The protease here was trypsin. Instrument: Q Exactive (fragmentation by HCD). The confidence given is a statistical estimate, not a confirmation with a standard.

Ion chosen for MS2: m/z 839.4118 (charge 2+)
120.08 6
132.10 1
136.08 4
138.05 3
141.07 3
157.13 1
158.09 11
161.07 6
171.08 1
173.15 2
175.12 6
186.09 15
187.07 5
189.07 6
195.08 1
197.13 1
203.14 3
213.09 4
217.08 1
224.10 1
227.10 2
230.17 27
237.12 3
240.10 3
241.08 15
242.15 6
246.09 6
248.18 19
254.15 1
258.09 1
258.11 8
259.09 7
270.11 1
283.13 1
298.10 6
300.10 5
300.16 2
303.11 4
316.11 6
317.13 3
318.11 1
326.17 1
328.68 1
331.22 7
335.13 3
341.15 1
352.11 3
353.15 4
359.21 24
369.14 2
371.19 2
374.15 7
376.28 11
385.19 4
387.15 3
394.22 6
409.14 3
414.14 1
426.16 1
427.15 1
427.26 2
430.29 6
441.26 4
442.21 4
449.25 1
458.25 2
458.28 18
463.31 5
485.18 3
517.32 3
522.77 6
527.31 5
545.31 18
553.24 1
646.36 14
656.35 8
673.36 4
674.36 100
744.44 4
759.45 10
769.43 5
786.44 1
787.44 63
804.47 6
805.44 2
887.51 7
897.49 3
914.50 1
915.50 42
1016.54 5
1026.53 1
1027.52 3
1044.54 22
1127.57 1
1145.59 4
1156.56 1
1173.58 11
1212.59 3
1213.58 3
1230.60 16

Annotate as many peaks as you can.
132.10 y1; 203.14 y2; 359.21 b1; 458.28 b2; 545.31 b3; 674.36 b4; 787.44 b5; 915.50 b6; 1044.54 b7; 1173.58 b8; 1230.60 b9; 300.16 y3-NH3; 527.31 b3-H2O; 656.35 b4-H2O; 769.43 b5-H2O; 897.49 b6-H2O; 1026.53 b7-H2O; 1027.52 b7-NH3; 1156.56 b8-NH3; 1212.59 b9-H2O; 1213.58 b9-NH3; 331.22 a1; 430.29 a2; 517.32 a3; 646.36 a4; 759.45 a5; 887.51 a6; 1016.54 a7; 1145.59 a8; 158.09 internal NA-CO; 161.07 internal GM-CO; 186.09 internal NA; 187.07 internal EG; 189.07 internal GM; 217.08 internal SE; 240.10 internal QE-H2O; 241.08 internal EE-H2O; 242.15 internal LQ; 246.09 internal MN; 258.11 internal QE; 259.09 internal EE; 298.10 internal EEG-H2O; 300.10 internal EGM-H2O; 303.11 internal GMN; 316.11 internal EEG; 317.13 internal MNA; 318.11 internal EGM; 369.14 internal QEE-H2O; 371.19 internal ELQ; 374.15 internal GMNA; 387.15 internal QEE; 230.17 intact tag

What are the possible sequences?
1. (tmt)-EVSELQEEGMNAI (0.99)

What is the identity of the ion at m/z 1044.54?
Ion: b7. m/z: 1044.54. Corresponds to the first 7 residues (EVSELQE), charge 1+.

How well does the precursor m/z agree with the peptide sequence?
The calculated m/z comes out at 839.4138, for an error of -2.4 ppm.

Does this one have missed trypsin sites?
No.

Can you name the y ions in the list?
y1 and y2.